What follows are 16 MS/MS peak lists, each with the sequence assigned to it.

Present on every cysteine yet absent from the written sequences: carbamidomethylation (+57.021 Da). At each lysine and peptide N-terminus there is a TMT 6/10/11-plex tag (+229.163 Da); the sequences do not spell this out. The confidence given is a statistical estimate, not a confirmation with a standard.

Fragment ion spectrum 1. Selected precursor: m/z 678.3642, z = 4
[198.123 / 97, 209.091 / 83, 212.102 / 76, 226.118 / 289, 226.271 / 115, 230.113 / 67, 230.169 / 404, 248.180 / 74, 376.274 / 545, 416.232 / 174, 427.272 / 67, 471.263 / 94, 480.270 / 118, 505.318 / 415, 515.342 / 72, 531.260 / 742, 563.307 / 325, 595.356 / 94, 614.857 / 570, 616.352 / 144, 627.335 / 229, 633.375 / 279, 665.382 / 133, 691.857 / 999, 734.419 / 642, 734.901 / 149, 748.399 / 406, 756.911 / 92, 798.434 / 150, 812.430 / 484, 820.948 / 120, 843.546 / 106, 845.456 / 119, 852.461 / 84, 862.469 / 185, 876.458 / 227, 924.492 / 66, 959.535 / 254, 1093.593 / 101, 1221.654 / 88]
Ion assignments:
- b10(2+), 691.857
- b3, 531.260
- y4, 734.419
- y1, 376.274
- b12(2+), 812.430
- y2, 505.318
- b11(2+), 748.399
- tag ion, 230.169
- b8(2+), 563.307
- int. QP, 226.118
- y3, 633.375
- y6, 959.535
- b9(2+), 627.335
- b13(2+), 876.458
- b2, 416.232
- y3-17, 616.352
- y5-17, 845.456
- y6(2+), 480.270
- int. QP-28, 198.123
- y6-18(2+), 471.263
- int. PLRLD, 595.356
- int. QT-18, 212.102
- int. QT, 230.113
Putative peptide: ADDPLRLDQELQQPQTQEK (confidence 99%)
Elemental formula: C110[13C]8H194N30[15N]2O40
Mass error: -2.3 ppm
Bond coverage: 12 of 18

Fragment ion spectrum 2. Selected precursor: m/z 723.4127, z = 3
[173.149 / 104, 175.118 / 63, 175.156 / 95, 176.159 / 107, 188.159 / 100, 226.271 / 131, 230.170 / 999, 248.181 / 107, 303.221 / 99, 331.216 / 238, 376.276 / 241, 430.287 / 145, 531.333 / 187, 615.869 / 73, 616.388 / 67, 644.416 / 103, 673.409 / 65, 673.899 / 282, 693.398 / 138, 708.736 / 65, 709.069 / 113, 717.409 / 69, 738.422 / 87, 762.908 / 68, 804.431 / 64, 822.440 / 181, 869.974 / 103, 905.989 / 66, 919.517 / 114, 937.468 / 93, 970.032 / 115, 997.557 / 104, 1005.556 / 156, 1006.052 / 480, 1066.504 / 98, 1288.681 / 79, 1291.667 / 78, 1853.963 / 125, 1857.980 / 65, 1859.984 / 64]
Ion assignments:
- tag ion, 230.170
- b8(2+), 673.899
- y1, 376.276
- b1, 331.216
- b3, 531.333
- y5, 822.440
- b2, 430.287
- y4, 693.398
- y12(2+), 919.517
- y11(2+), 869.974
- b4, 644.416
- a1, 303.221
- y7, 1066.504
- y6, 937.468
- b9(2+), 738.422
- prec-18(3+), 717.409
- y9(2+), 762.908
- b7(2+), 616.388
- y5-18, 804.431
Putative peptide: TVTITKEDESTEK (confidence 99%)
Elemental formula: C85[13C]12H165N18[15N]3O33
Mass error: -1.4 ppm
Bond coverage: 9 of 12

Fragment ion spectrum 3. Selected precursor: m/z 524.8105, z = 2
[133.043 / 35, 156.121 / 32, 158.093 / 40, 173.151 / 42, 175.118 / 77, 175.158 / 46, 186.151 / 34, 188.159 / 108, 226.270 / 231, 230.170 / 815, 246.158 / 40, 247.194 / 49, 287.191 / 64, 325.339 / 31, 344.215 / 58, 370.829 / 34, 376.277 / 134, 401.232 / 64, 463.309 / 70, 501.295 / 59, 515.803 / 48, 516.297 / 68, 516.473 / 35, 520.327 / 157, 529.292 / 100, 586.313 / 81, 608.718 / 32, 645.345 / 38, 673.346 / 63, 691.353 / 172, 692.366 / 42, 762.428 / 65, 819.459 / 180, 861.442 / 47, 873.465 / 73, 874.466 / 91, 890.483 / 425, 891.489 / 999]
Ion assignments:
- tag ion, 230.170
- y3, 520.327
- y1, 376.277
- b4, 529.292
- b5, 586.313
- y2, 463.309
- prec-17(2+), 516.297
- y6, 762.428
- b3, 401.232
- b1, 287.191
- b6, 673.346
- a4, 501.295
- b2, 344.215
- prec-18(2+), 515.803
Putative peptide: GGGQGSK (confidence 99%)
Elemental formula: C38[13C]8H79N11[15N]2O14
Mass error: -1.3 ppm
Bond coverage: 6 of 6

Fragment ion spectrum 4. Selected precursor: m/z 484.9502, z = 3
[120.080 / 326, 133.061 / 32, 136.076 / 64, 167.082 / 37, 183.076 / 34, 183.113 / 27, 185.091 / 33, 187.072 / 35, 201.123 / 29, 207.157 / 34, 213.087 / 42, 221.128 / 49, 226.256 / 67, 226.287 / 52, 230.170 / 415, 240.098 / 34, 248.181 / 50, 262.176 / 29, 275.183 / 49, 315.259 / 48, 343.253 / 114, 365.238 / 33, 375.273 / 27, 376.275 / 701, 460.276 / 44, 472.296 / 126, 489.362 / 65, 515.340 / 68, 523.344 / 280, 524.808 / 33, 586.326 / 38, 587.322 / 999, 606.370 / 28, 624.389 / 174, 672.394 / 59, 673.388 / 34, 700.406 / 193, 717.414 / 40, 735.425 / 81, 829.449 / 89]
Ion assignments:
- b3, 587.322
- y1, 376.275
- tag ion, 230.170
- imm(F), 120.080
- y2, 523.344
- b4, 700.406
- y3, 624.389
- b2, 472.296
- b1, 343.253
- b5, 829.449
- y4-18, 735.425
- a1, 315.259
- y2(2+), 262.176
Putative peptide: IEDIETFK (confidence 99%)
Elemental formula: C61[13C]8H111N11[15N]2O20
Mass error: +0.7 ppm
Bond coverage: 7 of 7

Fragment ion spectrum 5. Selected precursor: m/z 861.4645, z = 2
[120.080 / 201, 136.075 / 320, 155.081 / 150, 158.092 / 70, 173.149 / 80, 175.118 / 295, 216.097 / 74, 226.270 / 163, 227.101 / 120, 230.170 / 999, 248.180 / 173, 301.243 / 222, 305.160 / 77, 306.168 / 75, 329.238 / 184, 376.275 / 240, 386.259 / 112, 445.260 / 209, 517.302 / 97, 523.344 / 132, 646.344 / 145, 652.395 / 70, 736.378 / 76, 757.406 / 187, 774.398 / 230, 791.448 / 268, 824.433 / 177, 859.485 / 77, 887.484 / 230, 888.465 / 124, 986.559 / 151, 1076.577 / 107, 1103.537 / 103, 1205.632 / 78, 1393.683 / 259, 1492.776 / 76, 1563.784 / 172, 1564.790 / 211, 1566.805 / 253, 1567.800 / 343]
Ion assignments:
- tag ion, 230.170
- y1, 175.118
- y12, 1393.683
- b5, 774.398
- b6, 887.484
- a1, 301.243
- imm(F), 120.080
- b1, 329.238
- b7, 986.559
- b4, 646.344
- b2, 386.259
- y9, 1076.577
- b3, 517.302
- y10, 1205.632
- y2-17, 305.160
- a6, 859.485
- y6, 736.378
- y1-17, 158.092
Putative peptide: VGMEQLVQNATFR (confidence 99%)
Elemental formula: C72[13C]4H125N20[15N]O22S
Mass error: +0.6 ppm
Bond coverage: 8 of 12

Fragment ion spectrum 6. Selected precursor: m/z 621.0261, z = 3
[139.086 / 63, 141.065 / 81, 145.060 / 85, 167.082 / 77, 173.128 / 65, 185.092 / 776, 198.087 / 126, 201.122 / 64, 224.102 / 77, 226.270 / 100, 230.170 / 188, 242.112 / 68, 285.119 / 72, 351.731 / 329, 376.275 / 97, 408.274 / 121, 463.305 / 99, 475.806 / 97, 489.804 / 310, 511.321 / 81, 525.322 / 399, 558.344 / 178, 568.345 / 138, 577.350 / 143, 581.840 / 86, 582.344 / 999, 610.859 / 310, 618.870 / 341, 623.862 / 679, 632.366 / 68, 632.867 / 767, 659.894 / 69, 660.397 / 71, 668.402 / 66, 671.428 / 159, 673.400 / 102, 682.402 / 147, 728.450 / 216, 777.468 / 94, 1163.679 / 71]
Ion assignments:
- b6, 728.450
- tag ion, 230.170
- b4, 558.344
- b5, 671.428
- y3, 577.350
- y2, 463.305
- y1, 376.275
- y5, 777.468
Putative peptide: ISGAIGPCVSLNSK (confidence 90%)
Elemental formula: C75[13C]8H143N19[15N]2O24S
Mass error: +1.1 ppm
Bond coverage: 7 of 13

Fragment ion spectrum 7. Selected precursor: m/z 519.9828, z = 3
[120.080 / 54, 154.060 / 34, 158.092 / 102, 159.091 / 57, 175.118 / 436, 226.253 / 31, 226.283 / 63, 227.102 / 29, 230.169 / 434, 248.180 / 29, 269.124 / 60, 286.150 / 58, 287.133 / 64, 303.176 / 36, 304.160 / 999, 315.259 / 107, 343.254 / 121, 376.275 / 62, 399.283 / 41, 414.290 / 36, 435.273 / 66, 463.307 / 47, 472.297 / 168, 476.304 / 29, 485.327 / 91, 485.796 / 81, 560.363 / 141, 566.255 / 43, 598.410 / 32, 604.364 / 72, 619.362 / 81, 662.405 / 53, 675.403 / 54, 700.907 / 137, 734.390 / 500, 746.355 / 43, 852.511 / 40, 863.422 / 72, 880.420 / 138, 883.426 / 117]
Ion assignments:
- tag ion, 230.169
- y3, 560.363
- b1, 343.254
- a1, 315.259
- b3, 485.327
- b6(2+), 435.273
- y1, 376.275
- y2, 463.307
- b6-17, 852.511
- b2, 414.290
- b4, 598.410
Putative peptide: LAALRDEPSK (confidence 99%)
Elemental formula: C63[13C]8H122N16[15N]2O20
Mass error: -1.7 ppm
Bond coverage: 8 of 9

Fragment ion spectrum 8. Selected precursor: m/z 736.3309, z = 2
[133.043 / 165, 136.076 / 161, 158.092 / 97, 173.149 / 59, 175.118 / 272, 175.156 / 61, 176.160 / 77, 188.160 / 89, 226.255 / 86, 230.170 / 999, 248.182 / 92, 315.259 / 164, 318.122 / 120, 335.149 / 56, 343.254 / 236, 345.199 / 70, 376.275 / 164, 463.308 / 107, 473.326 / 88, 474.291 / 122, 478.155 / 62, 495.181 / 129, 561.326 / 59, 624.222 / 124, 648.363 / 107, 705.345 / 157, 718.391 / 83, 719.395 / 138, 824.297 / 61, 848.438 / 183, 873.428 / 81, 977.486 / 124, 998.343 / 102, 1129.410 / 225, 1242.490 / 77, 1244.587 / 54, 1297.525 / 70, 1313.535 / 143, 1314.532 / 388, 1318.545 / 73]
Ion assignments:
- tag ion, 230.170
- y1, 175.118
- b1, 343.254
- y9, 1129.410
- b6, 848.438
- imm(C(cam)), 133.043
- a1, 315.259
- b5, 719.395
- y3, 495.181
- b7, 977.486
- y4, 624.222
- b2, 474.291
- y2-17, 318.122
- b4, 648.363
- y1-17, 158.092
- b9, 1297.525
- y3-17, 478.155
- y6, 824.297
- b3, 561.326
- y2, 335.149
Putative peptide: LMSSAEECCR (confidence 99%)
Elemental formula: C54[13C]4H99N16[15N]O21S3
Mass error: +0.3 ppm
Bond coverage: 9 of 9

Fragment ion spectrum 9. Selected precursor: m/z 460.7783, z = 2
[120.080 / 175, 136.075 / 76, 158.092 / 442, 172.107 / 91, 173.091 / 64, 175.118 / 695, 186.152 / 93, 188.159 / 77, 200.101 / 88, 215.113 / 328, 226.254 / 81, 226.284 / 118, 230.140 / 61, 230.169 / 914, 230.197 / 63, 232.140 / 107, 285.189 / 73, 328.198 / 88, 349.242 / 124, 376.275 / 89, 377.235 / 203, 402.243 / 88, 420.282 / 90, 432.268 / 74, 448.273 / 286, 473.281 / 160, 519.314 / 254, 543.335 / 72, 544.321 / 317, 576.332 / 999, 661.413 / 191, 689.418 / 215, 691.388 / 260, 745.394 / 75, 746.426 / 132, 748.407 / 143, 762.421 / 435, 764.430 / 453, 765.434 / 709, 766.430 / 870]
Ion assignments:
- b4, 576.332
- tag ion, 230.169
- y1, 175.118
- y1-17, 158.092
- y2-17, 215.113
- y6, 544.321
- b2, 448.273
- b3, 519.314
- b5, 689.418
- b1, 377.235
- imm(F), 120.080
- y5, 473.281
- b6, 746.426
- a1, 349.242
- y2, 232.140
- a2, 420.282
- int. AAG, 200.101
- y3-17, 328.198
- y4, 402.243
Putative peptide: FAAGLGR (confidence 99%)
Elemental formula: C39[13C]4H70N11[15N]O10
Mass error: -2.4 ppm
Bond coverage: 6 of 6

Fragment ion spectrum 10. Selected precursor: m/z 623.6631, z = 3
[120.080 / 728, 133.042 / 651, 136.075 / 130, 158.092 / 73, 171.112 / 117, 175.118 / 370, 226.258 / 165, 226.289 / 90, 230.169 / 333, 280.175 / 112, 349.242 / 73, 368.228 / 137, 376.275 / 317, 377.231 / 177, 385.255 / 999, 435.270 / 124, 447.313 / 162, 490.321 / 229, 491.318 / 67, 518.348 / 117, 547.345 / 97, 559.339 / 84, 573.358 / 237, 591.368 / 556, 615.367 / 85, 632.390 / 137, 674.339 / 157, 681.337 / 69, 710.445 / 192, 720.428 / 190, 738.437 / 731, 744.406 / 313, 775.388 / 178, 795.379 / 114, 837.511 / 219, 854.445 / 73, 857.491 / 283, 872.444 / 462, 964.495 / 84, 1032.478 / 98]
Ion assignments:
- y3, 385.255
- b4, 738.437
- imm(F), 120.080
- imm(C(cam)), 133.042
- b3, 591.368
- y8, 872.444
- y1, 175.118
- tag ion, 230.169
- b3-18, 573.358
- b2, 490.321
- b5, 837.511
- a4, 710.445
- b4-18, 720.428
- y7, 775.388
- y6, 674.339
- y3-17, 368.228
- y9, 1032.478
- y1-17, 158.092
- a1, 349.242
Putative peptide: FITFVCPTSSDPLR (confidence 99%)
Elemental formula: C82[13C]4H134N19[15N]O24S
Mass error: -1.6 ppm
Bond coverage: 9 of 13

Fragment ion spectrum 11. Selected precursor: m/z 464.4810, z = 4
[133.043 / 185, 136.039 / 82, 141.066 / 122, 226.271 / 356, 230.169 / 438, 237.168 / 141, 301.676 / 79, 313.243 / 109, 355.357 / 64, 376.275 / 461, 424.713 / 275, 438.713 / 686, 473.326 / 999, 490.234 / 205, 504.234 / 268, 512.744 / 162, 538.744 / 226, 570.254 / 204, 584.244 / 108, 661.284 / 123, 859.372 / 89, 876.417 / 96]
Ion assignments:
- y2, 473.326
- b5(2+), 438.713
- y1, 376.275
- tag ion, 230.169
- b6(2+), 504.234
- imm(C(cam)), 133.043
- y2(2+), 237.168
- b7(2+), 584.244
- b5, 876.417
- b3(2+), 301.676
Putative peptide: RSECNMCNTPK (confidence 99%)
Elemental formula: C68[13C]8H129N21[15N]2O24S3
Mass error: -0.2 ppm
Bond coverage: 6 of 10

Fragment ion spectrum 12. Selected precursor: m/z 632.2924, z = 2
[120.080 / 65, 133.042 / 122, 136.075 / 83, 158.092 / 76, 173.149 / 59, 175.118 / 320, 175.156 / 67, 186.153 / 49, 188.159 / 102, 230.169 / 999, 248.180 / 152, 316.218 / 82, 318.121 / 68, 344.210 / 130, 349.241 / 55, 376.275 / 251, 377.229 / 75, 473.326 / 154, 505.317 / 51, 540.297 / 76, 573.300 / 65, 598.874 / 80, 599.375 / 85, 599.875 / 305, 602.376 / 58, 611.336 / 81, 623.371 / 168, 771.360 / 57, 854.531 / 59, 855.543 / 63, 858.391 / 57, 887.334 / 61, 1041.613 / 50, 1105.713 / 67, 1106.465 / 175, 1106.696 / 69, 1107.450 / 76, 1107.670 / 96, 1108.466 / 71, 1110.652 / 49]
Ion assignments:
- tag ion, 230.169
- y1, 175.118
- imm(C(cam)), 133.042
- imm(Y), 136.075
- b3, 611.336
- b2, 540.297
- y1-17, 158.092
- b1, 377.229
- y2-17, 318.121
- imm(F), 120.080
- y7, 887.334
- b4, 771.360
- b5, 858.391
- a1, 349.241
Putative peptide: FYACSACR (confidence 99%)
Elemental formula: C51[13C]4H83N14[15N]O15S2
Mass error: -2.9 ppm
Bond coverage: 6 of 7

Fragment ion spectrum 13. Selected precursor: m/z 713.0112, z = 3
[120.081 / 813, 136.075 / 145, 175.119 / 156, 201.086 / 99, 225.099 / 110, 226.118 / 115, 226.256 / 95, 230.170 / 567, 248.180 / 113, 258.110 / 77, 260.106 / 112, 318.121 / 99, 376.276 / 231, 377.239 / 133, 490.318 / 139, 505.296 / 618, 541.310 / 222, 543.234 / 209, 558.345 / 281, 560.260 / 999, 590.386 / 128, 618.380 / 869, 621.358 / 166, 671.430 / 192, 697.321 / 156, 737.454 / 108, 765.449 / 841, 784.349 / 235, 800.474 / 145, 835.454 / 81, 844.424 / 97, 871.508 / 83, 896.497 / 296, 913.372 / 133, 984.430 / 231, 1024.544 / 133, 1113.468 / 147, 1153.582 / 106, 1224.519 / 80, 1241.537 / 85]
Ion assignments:
- y4, 560.260
- b3, 618.380
- b4, 765.449
- imm(F), 120.081
- b2, 505.296
- tag ion, 230.170
- b5, 896.497
- y6, 784.349
- y8, 984.430
- y4-17, 543.234
- y1, 175.119
- y5, 697.321
- y9, 1113.468
- b1, 377.239
- b6, 1024.544
- a3, 590.386
- int. PQ, 226.118
- int. MQ, 260.106
- int. SH, 225.099
- a4, 737.454
- b7, 1153.582
- y2-17, 318.121
- int. EA, 201.086
- y10, 1241.537
- y10-17, 1224.519
- int. QE, 258.110
Putative peptide: FQLFMQEAESHPQCR (confidence 99%)
Elemental formula: C90[13C]4H142N25[15N]O27S2
Mass error: +1.6 ppm
Bond coverage: 11 of 14

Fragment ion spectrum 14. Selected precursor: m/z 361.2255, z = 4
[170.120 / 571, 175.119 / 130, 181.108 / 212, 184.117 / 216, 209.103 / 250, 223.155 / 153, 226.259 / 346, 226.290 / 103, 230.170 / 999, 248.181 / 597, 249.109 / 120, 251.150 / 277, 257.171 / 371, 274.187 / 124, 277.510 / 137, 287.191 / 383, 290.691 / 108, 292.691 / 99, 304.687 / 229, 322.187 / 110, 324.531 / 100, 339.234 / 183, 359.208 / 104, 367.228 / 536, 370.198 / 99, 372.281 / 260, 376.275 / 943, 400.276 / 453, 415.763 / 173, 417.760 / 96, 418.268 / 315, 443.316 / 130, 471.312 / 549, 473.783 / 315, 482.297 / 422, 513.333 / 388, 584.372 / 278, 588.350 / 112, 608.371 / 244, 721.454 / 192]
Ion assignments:
- tag ion, 230.170
- y1, 376.275
- b3, 471.312
- b2, 400.276
- y2, 513.333
- b1, 287.191
- y2(2+), 257.171
- y3, 584.372
- int. HL, 251.150
- a2, 372.281
- int. AH, 209.103
- b4, 608.371
- b4(2+), 304.687
- int. AH-28, 181.108
- b5, 721.454
- int. HL-28, 223.155
- a3, 443.316
- int. LAH, 322.187
- y6(3+), 324.531
- y3(2+), 292.691
- y5(2+), 417.760
Putative peptide: GLAHLHAHK (confidence 99%)
Elemental formula: C60[13C]8H110N18[15N]2O14
Mass error: +0.7 ppm
Bond coverage: 8 of 8

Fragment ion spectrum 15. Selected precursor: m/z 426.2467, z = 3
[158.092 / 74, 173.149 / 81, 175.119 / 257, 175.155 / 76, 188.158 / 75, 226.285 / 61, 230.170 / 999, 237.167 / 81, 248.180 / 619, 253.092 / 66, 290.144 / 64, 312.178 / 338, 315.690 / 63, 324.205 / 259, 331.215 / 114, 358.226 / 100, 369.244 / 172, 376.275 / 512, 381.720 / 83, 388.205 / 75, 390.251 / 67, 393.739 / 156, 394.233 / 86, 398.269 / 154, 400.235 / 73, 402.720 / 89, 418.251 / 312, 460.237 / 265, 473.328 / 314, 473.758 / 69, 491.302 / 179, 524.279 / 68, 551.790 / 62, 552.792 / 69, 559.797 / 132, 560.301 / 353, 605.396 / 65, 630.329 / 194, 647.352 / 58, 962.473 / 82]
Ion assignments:
- tag ion, 230.170
- y1, 376.275
- b2, 418.251
- y3(2+), 324.205
- b4, 630.329
- y2, 491.302
- b1, 331.215
- y4(2+), 381.720
- b2-18, 400.235
- y6(2+), 473.758
- a2, 390.251
- y3-17(2+), 315.690
Putative peptide: TSPDRDK (confidence 99%)
Elemental formula: C48[13C]8H95N13[15N]2O18
Mass error: -0.5 ppm
Bond coverage: 6 of 6

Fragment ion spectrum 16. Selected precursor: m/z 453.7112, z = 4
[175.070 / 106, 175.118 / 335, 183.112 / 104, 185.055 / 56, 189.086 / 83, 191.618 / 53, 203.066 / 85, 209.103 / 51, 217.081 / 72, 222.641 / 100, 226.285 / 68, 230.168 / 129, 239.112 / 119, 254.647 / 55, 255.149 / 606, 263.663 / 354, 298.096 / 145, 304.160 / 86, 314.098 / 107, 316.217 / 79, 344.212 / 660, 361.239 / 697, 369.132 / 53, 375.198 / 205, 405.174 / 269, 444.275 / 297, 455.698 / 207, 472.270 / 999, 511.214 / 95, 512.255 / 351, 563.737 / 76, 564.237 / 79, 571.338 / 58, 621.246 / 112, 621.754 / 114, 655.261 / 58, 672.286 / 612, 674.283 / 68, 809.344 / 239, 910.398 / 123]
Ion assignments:
- b2, 472.270
- b1, 344.212
- y5, 672.286
- y4, 512.255
- y1, 175.118
- a2, 444.275
- y6(2+), 405.174
- y6, 809.344
- y7(2+), 455.698
- y3, 375.198
- int. HC, 298.096
- tag ion, 230.168
- y7, 910.398
- int. TH, 239.112
- y10(2+) 13C, 621.754
- y10(2+), 621.246
- int. DS-28, 175.070
- y8-18(2+), 511.214
- y2, 304.160
- int. DS, 203.066
- int. SE-28, 189.086
- y9(2+) 13C, 564.237
- a1, 316.217
- y9(2+), 563.737
- int. SE, 217.081
- b3, 571.338
- y5-17, 655.261
- int. DS-18, 185.055
- int. CHA, 369.132
- int. HA, 209.103
Putative peptide: NQVDSETHCHAER (confidence 99%)
Elemental formula: C69[13C]4H115N24[15N]O27S
Mass error: -3.4 ppm
Bond coverage: 11 of 12

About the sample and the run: Origin (species): Homo sapiens. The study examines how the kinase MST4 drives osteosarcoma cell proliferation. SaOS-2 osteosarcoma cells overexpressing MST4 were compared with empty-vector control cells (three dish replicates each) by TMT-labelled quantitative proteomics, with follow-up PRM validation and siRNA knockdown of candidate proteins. Peptides were produced with trypsin as the protease. These are HCD spectra acquired on Orbitrap Fusion.